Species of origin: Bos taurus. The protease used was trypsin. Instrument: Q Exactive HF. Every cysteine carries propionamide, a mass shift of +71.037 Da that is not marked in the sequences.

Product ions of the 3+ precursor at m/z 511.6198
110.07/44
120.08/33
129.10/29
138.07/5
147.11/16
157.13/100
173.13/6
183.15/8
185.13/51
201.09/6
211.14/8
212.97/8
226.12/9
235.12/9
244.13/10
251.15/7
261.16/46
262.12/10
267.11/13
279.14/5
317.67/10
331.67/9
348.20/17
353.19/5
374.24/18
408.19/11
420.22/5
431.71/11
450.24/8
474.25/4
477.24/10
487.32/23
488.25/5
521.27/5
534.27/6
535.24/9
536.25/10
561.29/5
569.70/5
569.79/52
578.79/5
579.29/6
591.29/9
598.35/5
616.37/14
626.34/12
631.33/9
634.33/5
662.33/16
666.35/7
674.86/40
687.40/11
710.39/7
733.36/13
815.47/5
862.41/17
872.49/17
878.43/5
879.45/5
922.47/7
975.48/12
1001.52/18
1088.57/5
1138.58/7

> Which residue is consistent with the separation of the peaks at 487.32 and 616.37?
It works out to 129.05, which fits glutamate (E) (residue mass 129.04).

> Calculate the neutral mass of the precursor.
1531.838 Da, from (m/z − 1.00728) × 3.

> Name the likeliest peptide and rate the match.
* LAPLHEGGAAELLNK: 99%

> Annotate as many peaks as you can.
  110.07 Imm-H
  129.10 y1-H2O
  147.11 y1
  157.13 a2
  183.15 int PL-CO
  185.13 b2
  201.09 int AE
  211.14 int PL
  244.13 y2-NH3
  251.15 int LH
  261.16 y2
  267.11 int HE
  348.20 int PLH
  374.24 y3
  450.24 b10-H2O(2+)
  477.24 int PLHE
  487.32 y4
  534.27 int PLHEG
  561.29 y11-NH3(2+)
  569.79 y11(2+)
  591.29 int PLHEGG
  598.35 y5-H2O
  616.37 y5
  626.34 y12(2+)
  666.35 y13-NH3(2+)
  674.86 y13(2+)
  687.40 y6
  710.39 y14(2+)
  815.47 y8
  872.49 y9
  1001.52 y10
  1138.58 y11